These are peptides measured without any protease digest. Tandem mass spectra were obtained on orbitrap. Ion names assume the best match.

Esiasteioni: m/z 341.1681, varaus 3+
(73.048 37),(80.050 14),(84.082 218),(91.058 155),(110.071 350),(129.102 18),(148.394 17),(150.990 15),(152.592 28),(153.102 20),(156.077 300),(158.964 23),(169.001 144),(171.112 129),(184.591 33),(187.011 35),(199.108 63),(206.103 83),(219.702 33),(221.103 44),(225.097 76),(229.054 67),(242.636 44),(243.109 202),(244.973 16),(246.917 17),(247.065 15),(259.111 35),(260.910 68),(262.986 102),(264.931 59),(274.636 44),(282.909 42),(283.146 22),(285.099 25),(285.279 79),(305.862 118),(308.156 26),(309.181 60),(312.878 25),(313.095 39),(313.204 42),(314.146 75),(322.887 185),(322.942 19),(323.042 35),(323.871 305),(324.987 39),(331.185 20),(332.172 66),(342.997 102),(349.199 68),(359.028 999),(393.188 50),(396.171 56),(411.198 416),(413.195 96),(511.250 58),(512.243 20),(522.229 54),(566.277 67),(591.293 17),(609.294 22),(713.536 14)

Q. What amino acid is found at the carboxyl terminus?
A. Histidine (H)

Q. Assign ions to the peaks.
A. [(156.077, "y1 +H"), (243.109, "y2 +S"), (314.146, "y3 +A"), (411.198, "y4 +P"), (206.103, "y4++"), (512.243, "y5 +T"), (609.294, "y6 +P"), (413.195, "b3 +KM(ox)H"), (225.097, "y2-H2O"), (393.188, "y4-H2O"), (591.293, "y6-H2O"), (259.111, "b2-NH3"), (349.199, "b3-CH4SO"), (396.171, "b3-NH3"), (511.250, "precursor++"), (84.082, "immonium K-NH3"), (110.071, "immonium H")]

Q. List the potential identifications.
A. KM(ox)HPTPASH (confidence 99%)

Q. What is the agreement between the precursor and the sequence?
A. theoretical_mz=341.1676; error=+1.3 ppm.

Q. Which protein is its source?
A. Synergin gamma (SYNRG, Q9UMZ2), residues 184 to 192.